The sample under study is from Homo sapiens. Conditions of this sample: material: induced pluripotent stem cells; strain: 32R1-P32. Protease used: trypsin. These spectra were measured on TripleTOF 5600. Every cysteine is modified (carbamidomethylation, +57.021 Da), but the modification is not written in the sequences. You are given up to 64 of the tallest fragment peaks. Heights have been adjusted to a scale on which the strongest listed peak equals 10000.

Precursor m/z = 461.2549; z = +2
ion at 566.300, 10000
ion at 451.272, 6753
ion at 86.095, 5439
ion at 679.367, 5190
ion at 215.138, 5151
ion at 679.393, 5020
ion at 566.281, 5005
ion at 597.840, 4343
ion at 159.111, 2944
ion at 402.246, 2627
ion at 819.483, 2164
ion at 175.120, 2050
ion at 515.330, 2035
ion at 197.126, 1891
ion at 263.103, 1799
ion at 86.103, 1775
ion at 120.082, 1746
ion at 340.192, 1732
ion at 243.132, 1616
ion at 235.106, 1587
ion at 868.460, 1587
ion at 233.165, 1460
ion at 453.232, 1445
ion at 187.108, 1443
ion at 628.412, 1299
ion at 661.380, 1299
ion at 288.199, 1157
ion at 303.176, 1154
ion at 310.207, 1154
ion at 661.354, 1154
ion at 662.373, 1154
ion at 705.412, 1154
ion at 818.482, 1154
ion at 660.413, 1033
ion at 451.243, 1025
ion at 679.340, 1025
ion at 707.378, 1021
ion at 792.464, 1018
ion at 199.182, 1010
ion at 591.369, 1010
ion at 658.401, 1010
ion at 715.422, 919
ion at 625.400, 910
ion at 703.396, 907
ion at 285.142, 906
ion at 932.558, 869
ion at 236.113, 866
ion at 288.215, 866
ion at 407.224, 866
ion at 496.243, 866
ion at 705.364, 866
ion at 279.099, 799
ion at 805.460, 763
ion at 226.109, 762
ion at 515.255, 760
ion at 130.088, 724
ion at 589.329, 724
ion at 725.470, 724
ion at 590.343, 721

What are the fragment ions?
{"175.12": "y1 +R", "288.20": "y2 +L", "451.27": "y3 +Y", "566.30": "y4 +D", "679.37": "y5 +I", "340.19": "y5 2+", "792.46": "y6 +L", "243.13": "b2 +EL", "453.23": "b4-H2O", "215.14": "a2", "86.10": "Imm-L/I"}

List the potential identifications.
1. ELIDYLR, probable
2. EILDYLR, outside chance

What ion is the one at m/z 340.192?
At m/z 340.192: y5 2+, corresponding to the last 5 residues (IDYLR), charge 2+.

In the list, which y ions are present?
y1, y2, y3, y4, y5 and y6.

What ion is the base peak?
The identity of the m/z 566.300 peak is y4: the last 4 residues (DYLR), charge 1+.

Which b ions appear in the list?
b2.